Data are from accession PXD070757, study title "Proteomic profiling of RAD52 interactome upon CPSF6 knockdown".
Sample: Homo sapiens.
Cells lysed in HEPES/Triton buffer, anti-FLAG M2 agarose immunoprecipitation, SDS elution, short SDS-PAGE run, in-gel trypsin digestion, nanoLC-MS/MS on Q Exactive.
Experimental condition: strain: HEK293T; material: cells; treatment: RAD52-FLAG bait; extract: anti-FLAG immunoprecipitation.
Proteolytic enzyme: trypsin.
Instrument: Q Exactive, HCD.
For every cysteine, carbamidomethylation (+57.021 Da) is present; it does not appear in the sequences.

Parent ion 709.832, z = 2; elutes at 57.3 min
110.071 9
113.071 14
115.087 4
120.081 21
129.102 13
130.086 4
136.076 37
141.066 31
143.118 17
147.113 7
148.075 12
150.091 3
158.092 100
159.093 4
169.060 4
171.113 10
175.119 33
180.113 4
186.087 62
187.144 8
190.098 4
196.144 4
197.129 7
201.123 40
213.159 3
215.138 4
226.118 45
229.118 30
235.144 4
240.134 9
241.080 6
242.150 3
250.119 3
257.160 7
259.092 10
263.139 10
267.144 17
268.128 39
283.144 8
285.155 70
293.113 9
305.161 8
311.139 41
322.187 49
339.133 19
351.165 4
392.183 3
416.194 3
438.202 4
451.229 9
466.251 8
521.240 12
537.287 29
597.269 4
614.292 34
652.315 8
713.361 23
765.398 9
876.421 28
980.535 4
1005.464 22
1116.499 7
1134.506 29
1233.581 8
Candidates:
- NAVEEYVYEFR, 99%
Formula: C65H91N15O21
Calculated monoisotopic mass: 1417.6514 Da
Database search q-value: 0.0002
Protein's organism: Homo sapiens
Neutral mass: 1417.649 Da
Stretches of unproven order: N1-A2
Fragment matches:
a2+	158.09
b3+	285.16
b2+	186.09
y2+	322.19
VE-CO internal	201.12
b3-NH3+	268.13
Y immonium	136.08
y4+	614.29
y1+	175.12
VE internal	229.12
y8+	1134.51
y6+	876.42
y5+	713.36
y7+	1005.46
F immonium	120.08
AV-CO internal	143.12
b3-H2O+	267.14
AV internal	171.11
YV internal	263.14
EE internal	259.09
y3+	451.23
EY internal	293.11
y9+	1233.58
y2-NH3+	305.16
a3+	257.16
y8-H2O+	1116.50
EE-H2O internal	241.08
YV-CO internal	235.14
y4-NH3+	597.27
b2-NH3+	169.06
EYV internal	392.18